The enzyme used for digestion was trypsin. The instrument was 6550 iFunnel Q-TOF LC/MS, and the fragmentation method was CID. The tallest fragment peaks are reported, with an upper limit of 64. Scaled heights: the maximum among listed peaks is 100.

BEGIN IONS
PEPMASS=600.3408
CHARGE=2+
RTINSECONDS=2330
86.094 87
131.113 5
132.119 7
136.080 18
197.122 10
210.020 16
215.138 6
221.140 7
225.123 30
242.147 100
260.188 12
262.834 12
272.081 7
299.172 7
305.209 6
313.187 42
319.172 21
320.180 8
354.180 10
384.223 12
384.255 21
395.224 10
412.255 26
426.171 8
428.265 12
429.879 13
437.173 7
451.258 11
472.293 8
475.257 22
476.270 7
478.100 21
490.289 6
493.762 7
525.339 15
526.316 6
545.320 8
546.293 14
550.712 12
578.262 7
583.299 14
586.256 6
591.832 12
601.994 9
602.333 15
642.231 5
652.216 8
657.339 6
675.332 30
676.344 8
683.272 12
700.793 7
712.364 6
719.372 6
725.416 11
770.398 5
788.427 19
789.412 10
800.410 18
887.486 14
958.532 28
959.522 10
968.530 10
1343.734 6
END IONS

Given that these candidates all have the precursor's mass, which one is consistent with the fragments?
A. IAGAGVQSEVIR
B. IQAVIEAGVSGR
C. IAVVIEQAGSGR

(B)
Ion matches (b and y): 4 for A, 13 for B and 2 for C.

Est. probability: 99%
Fragment ions: b2 at 242.147 | Imm-L/I at 86.094 | b3 at 313.187 | y7 at 675.332 | b2-NH3 at 225.123 | y10 at 958.532 | b4 at 412.255 | y5 at 475.257 | a4 at 384.255 | y3 at 319.172 | y8 at 788.427 | b5 at 525.339 | y6 at 546.293 | y9 at 887.486 | parent-NH3^2 at 591.832 | b7 at 725.416 | b10 at 968.530 | b4-NH3 at 395.224 | internal QAV at 299.172 | y7-H2O at 657.339